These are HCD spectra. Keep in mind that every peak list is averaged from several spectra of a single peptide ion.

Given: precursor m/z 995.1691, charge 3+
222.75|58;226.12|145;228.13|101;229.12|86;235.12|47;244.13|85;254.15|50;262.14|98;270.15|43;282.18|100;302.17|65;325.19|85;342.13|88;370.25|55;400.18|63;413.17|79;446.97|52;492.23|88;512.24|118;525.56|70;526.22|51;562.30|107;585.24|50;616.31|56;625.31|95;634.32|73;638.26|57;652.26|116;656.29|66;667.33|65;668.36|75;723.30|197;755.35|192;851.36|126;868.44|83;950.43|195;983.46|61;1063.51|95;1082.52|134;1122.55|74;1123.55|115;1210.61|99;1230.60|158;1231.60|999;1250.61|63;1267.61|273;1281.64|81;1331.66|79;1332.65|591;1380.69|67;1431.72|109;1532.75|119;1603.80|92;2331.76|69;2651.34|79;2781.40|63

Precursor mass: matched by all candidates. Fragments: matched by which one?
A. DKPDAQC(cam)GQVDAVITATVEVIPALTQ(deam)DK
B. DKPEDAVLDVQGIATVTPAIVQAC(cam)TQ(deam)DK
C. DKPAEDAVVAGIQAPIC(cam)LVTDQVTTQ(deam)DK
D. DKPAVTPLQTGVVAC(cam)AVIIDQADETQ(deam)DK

B (DKPEDAVLDVQGIATVTPAIVQAC(cam)TQ(deam)DK).

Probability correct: 0.99
Explained peaks: 226.12 b2-H2O, 228.13 int. VQ, 229.12 int. LD, 244.13 b2, 262.14 y2, 270.15 int. TPA, 282.18 int. PAI, 302.17 int. TVT, 342.13 int. PED, 400.18 int. DVQG, 413.17 int. PEDA, 492.23 y4, 512.24 int. PEDAV, 585.24 b5, 616.31 y11 2+, 625.31 b12-H2O 2+, 634.32 b12 2+, 638.26 b6-H2O, 652.26 y5, 656.29 b6, 723.30 y6, 755.35 b7, 851.36 y7, 868.44 b8, 950.43 y8, 983.46 b9, 1063.51 y9, 1082.52 b10, 1210.61 b11, 1231.60 y11, 1250.61 b12-NH3, 1267.61 b12, 1332.65 y12, 1380.69 b13, 1431.72 y13, 1532.75 y14, 1603.80 y15